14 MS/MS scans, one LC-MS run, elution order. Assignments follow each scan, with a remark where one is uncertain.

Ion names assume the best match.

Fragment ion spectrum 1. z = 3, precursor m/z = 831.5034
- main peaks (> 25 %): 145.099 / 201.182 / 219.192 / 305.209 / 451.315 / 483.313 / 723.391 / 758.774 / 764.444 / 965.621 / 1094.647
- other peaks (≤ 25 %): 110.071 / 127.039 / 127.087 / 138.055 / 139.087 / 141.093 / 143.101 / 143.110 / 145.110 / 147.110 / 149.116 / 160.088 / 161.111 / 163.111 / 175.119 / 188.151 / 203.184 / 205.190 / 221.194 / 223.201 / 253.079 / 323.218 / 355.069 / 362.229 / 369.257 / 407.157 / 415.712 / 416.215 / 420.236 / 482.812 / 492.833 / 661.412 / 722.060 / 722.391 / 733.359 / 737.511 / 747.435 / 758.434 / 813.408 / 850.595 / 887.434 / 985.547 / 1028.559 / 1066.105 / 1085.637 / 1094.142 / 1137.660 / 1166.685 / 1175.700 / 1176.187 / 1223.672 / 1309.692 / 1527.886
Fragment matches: 451.315 y1 +K(itraq8), 492.833 y3^2 +TK(itraq8), 1527.886 y8, 764.444 y8^2, 737.511 b1 +(itraq8)-K(itraq8), 369.257 b1^2, 850.595 b2 +L, 965.621 b3 +D, 483.313 b3^2, 305.209 intact tag
Matches:
* (itraq8)-K(itraq8)LDPTSEETK(itraq8)K(itraq8): 0.95

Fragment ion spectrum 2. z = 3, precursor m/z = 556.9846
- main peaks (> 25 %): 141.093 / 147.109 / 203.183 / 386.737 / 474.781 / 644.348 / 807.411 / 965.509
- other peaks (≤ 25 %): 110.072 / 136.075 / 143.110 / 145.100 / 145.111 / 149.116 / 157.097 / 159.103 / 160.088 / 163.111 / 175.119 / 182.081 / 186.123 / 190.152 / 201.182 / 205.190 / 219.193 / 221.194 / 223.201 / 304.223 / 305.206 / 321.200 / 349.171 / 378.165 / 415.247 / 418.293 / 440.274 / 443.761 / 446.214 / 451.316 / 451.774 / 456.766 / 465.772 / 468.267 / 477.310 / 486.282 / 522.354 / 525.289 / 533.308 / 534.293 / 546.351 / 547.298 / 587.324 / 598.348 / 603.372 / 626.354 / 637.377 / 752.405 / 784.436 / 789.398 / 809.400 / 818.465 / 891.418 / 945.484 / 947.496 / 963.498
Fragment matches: 451.316 y1 +K(itraq8), 522.354 y2 +A, 637.377 y3 +D, 752.405 y4 +D, 965.509 y6 +NV, 418.293 b1 +(itraq8)-L, 546.351 b2 +Q, 603.372 b3 +G, 818.465 b5 +TN, 947.496 y6-18
Matches:
* (itraq8)-LQGTNVDDAK(itraq8): 0.99

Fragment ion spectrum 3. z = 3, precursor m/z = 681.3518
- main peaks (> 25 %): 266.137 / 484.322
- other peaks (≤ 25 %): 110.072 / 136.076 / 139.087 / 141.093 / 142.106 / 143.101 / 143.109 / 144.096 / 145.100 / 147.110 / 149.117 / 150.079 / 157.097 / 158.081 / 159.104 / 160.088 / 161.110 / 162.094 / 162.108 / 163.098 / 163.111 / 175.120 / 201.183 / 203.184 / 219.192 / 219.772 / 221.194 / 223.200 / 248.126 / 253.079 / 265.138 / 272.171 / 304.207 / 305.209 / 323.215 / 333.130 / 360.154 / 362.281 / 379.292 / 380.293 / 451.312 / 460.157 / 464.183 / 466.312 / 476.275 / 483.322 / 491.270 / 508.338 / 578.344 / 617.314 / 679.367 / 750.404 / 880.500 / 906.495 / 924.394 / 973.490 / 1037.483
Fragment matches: 175.120 y1 +R, 272.171 y2 +P, 679.367 y7, 750.404 y8 +A, 906.495 y10 +GV, 491.270 b2 +(itraq8)-GE, 924.394 b6, 1037.483 b7 +L, 110.072 imm. H
Matches:
* (itraq8)-GESC(cam)EGLVGVAGGGHVPR: 0.90

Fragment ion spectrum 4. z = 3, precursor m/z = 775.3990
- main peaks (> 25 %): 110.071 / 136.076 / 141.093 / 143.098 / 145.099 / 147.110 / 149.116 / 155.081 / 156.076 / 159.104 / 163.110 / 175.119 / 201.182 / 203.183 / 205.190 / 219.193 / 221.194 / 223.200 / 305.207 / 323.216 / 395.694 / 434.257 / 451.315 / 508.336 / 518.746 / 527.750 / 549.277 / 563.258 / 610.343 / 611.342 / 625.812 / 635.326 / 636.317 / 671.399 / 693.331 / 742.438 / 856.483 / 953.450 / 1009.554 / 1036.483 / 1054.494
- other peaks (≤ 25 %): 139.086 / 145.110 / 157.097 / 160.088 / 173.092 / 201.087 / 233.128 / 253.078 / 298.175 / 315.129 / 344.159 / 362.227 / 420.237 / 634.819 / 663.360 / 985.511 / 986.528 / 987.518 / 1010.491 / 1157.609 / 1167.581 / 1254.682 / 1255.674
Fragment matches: 451.315 y1 +K(itraq8), 508.336 y2 +G, 671.399 y3 +Y, 742.438 y4 +A, 856.483 y5 +N, 985.511 y6 +E, 1157.609 y8 +TA, 434.257 b1 +(itraq8)-E, 549.277 b2 +D, 636.317 b3 +S, 693.331 b4 +G, 953.450 b6 +PY, 1054.494 b7 +T, 1167.581 b8 +I, 420.237 y5-17^2, 1036.483 b7-18, 315.129 internal AEN, 136.076 imm. Y
Matches:
* (itraq8)-EDSGPYTITAENAYGK(itraq8): 0.99

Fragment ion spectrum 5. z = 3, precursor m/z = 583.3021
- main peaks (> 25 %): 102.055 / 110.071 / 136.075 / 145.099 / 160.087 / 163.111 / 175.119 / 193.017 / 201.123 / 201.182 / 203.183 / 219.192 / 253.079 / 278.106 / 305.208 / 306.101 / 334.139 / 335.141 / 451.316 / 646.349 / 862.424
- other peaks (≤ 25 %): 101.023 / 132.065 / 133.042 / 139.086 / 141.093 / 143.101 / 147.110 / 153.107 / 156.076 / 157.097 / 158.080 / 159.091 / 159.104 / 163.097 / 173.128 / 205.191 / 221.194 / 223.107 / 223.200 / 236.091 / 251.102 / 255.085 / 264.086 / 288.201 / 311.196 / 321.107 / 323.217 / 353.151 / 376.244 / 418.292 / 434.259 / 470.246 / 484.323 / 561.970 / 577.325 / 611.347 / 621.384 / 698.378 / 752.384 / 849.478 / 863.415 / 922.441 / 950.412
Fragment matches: 175.119 y1 +R, 288.201 y2 +L, 376.244 b1 +(itraq8)-A, 577.325 b3 +SN, 484.323 y4-64, 621.384 y5-64, 561.970 parent-64^3, 102.055 imm. E, 110.071 imm. H
Matches:
* (itraq8)-ASNEDELHM(ox)ILR: 0.90

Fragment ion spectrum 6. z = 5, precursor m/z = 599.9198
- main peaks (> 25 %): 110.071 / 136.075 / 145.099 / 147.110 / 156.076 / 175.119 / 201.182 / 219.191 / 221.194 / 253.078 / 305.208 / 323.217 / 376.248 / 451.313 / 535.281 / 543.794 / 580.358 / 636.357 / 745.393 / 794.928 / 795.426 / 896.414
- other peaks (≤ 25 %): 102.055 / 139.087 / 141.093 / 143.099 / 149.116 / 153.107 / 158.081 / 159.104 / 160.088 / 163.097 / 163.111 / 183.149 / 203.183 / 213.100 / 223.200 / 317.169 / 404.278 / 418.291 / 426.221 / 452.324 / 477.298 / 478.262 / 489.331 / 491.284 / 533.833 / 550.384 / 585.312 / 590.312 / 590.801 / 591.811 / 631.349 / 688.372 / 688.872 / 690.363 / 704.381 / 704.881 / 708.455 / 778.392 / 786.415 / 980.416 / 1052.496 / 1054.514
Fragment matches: 175.119 y1 +R, 426.221 y3 +NH, 636.357 y5 +PL, 631.349 y10^2, 688.372 y11^2 +N, 745.393 y12^2 +N, 794.928 y13^2 +V, 376.248 b1 +(itraq8)-A, 489.331 b2 +L, 478.262 b6^2, 535.281 b7^2 +N, 704.381 b10^2 +QPI, 786.415 y13-17^2, 590.312 b8-18^2, 590.801 b8-17^2, 110.071 imm. H, 688.872 y11^2+i, 704.881 b10^2+i, 795.426 y13^2+i
Matches:
* (itraq8)-ALVDDHNQPIVNNFRPPQPLNHR: 0.99

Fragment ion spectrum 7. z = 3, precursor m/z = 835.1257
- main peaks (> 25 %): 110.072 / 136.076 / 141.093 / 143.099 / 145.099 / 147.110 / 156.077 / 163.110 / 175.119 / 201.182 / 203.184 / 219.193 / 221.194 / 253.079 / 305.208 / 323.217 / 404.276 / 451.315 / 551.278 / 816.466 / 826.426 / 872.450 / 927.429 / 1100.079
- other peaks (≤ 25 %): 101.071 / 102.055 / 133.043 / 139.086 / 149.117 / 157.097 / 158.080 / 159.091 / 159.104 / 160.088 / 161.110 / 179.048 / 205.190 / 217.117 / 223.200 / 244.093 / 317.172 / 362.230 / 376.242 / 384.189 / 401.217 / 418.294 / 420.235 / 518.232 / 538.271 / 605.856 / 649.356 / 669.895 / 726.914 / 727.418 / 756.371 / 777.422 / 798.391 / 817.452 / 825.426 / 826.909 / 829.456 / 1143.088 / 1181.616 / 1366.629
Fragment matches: 175.119 y1 +R, 401.217 y3 +PE, 872.450 y8, 362.230 b1 +(itraq8)-G, 649.356 b3 +TW, 777.422 b4 +Q, 816.466 b8^2, 384.189 y3-17, 1181.616 b7-18, 829.456 parent-17^3, 101.071 imm. Q, 102.055 imm. E, 159.091 imm. W
Matches:
* (itraq8)-GTWQFQFK(itraq8)PTTTAPER: 0.90

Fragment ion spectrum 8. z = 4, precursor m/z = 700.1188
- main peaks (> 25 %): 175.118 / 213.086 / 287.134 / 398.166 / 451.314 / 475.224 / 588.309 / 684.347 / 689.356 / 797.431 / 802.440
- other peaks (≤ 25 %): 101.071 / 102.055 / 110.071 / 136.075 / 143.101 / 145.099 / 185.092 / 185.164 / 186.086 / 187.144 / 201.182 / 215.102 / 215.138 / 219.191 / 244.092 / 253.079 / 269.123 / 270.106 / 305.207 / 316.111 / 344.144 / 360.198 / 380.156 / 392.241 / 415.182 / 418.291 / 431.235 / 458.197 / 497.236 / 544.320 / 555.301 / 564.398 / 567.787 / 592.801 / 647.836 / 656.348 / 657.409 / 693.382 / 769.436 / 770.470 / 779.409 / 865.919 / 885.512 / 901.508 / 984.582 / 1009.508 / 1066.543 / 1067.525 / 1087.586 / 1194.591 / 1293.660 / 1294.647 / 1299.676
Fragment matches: 451.314 y1 +K(itraq8), 564.398 y2 +L, 418.291 b1 +(itraq8)-L, 392.241 b4^2 +HDI, 865.919 b13^2, 592.801 b8-18^2, 101.071 imm. Q, 102.055 imm. E, 110.071 imm. H
Matches:
* (itraq8)-LHDINASM(ox)VEDQGFLDQLK(itraq8): 0.90

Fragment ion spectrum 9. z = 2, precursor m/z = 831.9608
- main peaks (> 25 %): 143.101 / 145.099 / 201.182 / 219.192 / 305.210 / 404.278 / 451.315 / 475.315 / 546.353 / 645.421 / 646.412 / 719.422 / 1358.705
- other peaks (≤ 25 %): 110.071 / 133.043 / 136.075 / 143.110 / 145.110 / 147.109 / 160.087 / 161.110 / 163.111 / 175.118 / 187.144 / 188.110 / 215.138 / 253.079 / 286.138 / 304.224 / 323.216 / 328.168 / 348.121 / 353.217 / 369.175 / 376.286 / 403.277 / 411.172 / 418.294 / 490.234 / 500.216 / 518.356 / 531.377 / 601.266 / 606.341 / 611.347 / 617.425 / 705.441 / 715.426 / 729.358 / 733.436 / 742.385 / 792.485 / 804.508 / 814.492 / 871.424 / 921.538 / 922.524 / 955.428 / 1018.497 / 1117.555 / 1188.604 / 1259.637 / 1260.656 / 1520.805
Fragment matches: 451.315 y1 +K(itraq8), 611.347 y2 +C(cam), 742.385 y3 +M, 871.424 y4 +E, 1018.497 y5 +F, 1117.555 y6 +V, 1188.604 y7 +A, 1259.637 y8 +A, 404.278 b1 +(itraq8)-V, 475.315 b2 +A, 546.353 b3 +A, 645.421 b4 +V, 792.485 b5 +F, 921.538 b6 +E, 376.286 a1, 518.356 a3, 617.425 a4, 133.043 imm. C(cam), 305.210 intact tag
Matches:
* (itraq8)-VAAVFEMC(cam)K(itraq8): 0.99

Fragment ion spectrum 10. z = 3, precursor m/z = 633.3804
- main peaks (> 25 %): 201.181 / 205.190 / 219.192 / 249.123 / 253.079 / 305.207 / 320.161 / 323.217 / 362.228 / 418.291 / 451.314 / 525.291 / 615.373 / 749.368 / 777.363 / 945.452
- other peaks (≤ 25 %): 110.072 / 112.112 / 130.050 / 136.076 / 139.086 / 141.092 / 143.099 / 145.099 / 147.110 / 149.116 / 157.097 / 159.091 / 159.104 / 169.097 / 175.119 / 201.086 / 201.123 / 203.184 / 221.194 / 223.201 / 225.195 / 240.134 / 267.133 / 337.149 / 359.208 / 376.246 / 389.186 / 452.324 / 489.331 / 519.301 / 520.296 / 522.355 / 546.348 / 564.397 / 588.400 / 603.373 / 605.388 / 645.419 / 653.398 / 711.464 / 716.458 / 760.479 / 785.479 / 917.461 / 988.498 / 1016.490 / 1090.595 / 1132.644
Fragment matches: 451.314 y1 +K(itraq8), 522.355 y2 +A, 653.398 y3 +M, 376.246 b1 +(itraq8)-A, 489.331 b2 +I, 588.400 b3 +V, 645.419 b4 +G, 716.458 b5 +A, 1132.644 b9, 785.479 b6-18
Matches:
* (itraq8)-AIVGASLTDIMAK(itraq8): 0.90

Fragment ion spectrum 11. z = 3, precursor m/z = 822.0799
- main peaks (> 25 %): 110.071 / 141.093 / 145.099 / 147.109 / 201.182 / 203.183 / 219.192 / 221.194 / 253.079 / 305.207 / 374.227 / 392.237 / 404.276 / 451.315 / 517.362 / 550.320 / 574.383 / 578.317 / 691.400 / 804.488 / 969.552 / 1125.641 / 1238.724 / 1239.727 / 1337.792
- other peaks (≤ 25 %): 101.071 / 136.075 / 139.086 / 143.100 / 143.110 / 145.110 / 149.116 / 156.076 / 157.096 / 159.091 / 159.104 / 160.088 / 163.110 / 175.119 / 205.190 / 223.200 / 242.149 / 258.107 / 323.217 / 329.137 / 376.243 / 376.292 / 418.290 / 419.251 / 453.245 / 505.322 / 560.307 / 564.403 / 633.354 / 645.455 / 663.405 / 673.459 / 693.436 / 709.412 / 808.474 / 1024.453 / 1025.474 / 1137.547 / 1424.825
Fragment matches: 451.315 y1 +K(itraq8), 564.403 y2 +L, 693.436 y3 +E, 808.474 y4 +D, 419.251 b1 +(itraq8)-N, 633.354 b3 +VD, 1024.453 b6 +M(ox)DE, 1137.547 b7 +L, 101.071 imm. Q, 136.075 imm. Y
Matches:
* (itraq8)-NVDM(ox)DELQEVYDELK(itraq8): 0.90

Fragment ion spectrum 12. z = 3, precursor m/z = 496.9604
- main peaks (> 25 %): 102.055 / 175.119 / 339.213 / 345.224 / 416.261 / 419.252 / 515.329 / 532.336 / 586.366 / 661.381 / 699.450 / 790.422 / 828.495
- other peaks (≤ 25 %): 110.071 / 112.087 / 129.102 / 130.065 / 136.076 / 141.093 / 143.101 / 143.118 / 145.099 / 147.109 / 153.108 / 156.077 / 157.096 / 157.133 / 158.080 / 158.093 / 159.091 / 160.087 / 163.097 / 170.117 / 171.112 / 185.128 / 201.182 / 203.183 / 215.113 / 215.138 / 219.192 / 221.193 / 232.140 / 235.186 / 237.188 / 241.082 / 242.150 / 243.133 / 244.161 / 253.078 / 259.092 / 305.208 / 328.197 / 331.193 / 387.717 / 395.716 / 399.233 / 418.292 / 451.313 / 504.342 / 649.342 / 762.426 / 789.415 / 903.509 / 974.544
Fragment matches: 175.119 y1 +R, 232.140 y2 +G, 345.224 y3 +L, 416.261 y4 +A, 515.329 y5 +V, 586.366 y6 +A, 699.450 y7 +L, 828.495 y8 +E, 419.252 b1 +(itraq8)-N, 532.336 b2 +L, 661.381 b3 +E, 790.422 b4 +E, 903.509 b5 +L, 974.544 b6 +A, 158.093 y1-17, 215.113 y2-17, 328.197 y3-17, 399.233 y4-17, 504.342 a2, 762.426 a4, 143.118 internal AV-28, 157.133 internal LA-28, 171.112 internal AV, 185.128 internal LA, 215.138 internal LE-28, 241.082 internal EE-18, 242.150 internal AVA, 243.133 internal LE, 259.092 internal EE, 102.055 imm. E, 112.087 imm. R-17
Matches:
* (itraq8)-NLEELAVALGR: 0.99

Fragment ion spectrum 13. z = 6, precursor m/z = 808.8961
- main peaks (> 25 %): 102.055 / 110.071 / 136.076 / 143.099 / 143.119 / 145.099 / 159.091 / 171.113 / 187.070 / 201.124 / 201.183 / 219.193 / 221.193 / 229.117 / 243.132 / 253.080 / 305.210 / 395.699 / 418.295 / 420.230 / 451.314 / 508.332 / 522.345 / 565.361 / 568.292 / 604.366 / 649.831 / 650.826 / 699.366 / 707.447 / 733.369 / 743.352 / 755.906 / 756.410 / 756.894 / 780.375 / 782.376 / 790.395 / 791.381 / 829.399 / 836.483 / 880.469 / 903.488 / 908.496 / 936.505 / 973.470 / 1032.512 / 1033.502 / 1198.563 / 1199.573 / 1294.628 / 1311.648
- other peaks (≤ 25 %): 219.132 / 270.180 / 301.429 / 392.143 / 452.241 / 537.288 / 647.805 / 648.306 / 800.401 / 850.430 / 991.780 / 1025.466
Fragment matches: 451.314 y1 +K(itraq8), 508.332 y2 +G, 936.505 y6, 537.288 y7^2 +H, 733.369 b4, 790.395 b5 +G, 903.488 b6 +L, 1032.512 b7 +E, 1294.628 b9 +FD, 756.410 y5-17, 1198.563 y19-18^2, 102.055 imm. E, 110.071 imm. H, 136.076 imm. Y, 305.210 intact tag
Matches:
* (itraq8)-GNEQGLEFDLVVAVTDGEADAAIDGLHENTEFNHYGAHGK(itraq8): 0.60

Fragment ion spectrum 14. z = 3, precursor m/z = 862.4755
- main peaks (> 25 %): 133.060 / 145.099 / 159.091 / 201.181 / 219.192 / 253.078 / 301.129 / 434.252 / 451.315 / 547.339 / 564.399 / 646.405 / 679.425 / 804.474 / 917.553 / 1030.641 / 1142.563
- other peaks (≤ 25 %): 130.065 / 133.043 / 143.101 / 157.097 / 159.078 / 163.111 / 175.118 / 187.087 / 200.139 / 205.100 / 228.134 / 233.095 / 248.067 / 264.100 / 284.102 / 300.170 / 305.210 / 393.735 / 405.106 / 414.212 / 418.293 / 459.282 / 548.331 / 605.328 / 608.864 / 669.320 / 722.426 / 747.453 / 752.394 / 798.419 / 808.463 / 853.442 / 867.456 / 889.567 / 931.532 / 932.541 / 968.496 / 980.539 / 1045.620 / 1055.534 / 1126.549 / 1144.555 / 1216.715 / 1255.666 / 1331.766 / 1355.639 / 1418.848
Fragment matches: 451.315 y1 +K(itraq8), 564.399 y2 +L, 679.425 y3 +D, 808.463 y4 +E, 968.496 y5 +C(cam), 1055.534 y6 +S, 1142.563 y7 +S, 434.252 b1 +(itraq8)-E, 547.339 b2 +L, 646.405 b3 +V, 747.453 b4 +T, 804.474 b5 +G, 917.553 b6 +I, 1030.641 b7 +L, 1216.715 b8 +W, 889.567 a6, 200.139 internal NL-28, 228.134 internal NL, 248.067 internal SC(cam), 300.170 internal LW, 301.129 internal WN, 405.106 internal C(cam)ED, 414.212 internal LWN, 133.043 imm. C(cam), 159.091 imm. W, 305.210 intact tag
Matches:
* (itraq8)-ELVTGILWNLSSC(cam)EDLK(itraq8): 0.99

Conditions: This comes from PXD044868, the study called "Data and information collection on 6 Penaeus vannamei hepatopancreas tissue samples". The biological material was derived from Penaeus vannamei. The sample: material: hepatopancreas; treatment: white spot syndrome virus infection; time: 12 h post infection. Protein digestion was performed with trypsin. The measurements were made on Q Exactive HF.